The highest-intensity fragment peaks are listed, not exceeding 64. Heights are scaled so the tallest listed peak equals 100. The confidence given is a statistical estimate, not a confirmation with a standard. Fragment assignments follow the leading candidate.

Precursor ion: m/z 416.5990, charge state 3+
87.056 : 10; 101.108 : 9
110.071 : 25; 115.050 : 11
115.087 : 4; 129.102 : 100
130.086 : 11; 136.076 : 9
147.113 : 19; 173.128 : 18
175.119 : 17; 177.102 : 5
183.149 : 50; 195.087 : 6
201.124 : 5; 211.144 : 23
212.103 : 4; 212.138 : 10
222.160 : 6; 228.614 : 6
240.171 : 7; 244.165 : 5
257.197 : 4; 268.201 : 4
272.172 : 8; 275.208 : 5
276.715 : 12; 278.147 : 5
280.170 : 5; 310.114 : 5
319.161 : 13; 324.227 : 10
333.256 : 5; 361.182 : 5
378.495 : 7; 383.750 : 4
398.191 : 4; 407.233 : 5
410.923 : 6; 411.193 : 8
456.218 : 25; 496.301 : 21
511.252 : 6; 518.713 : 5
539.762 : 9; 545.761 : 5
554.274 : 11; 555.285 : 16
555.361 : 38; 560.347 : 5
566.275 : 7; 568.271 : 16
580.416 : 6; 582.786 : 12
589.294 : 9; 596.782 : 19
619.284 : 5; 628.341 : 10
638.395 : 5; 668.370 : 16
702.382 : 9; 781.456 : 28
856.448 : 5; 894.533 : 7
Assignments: 147.113 = y(1), 319.161 = y(3), 456.218 = y(4), 228.614 = y(4)++, 555.285 = y(5), 278.147 = y(5)++, 668.370 = y(6), 781.456 = y(7), 894.533 = y(8), 496.301 = y(9)++, 560.347 = y(10)++, 257.197 = b(2), 129.102 = b(2)++, 580.416 = b(5), 130.086 = y(1)-NH3, 240.171 = b(2)-NH3, 101.108 = a(1), 410.923 = p-NH3+++, 183.149 = internal PI-CO, 195.087 = internal HG, 211.144 = internal PI, 310.114 = internal HGD, 324.227 = internal PIL, 110.071 = Imm-H
Peptide candidates:
1) KKPILLVHGDK [0.99]
Mods: none
Formula: C58H102N16O14
Intensity explained: 55%
Bonds covered: 9 of 10
Protein match: Tyrosyl-DNA phosphodiesterase 1 (TDP1, Q9NUW8)
Organism: Homo sapiens
Measured neutral mass: 1246.775 Da
Residues the ladder does not order: G9-D10

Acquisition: Sample organism: Homo sapiens. Sample details: method: label-free. The digest was prepared with trypsin. The technique used to fragment the peptides was HCD.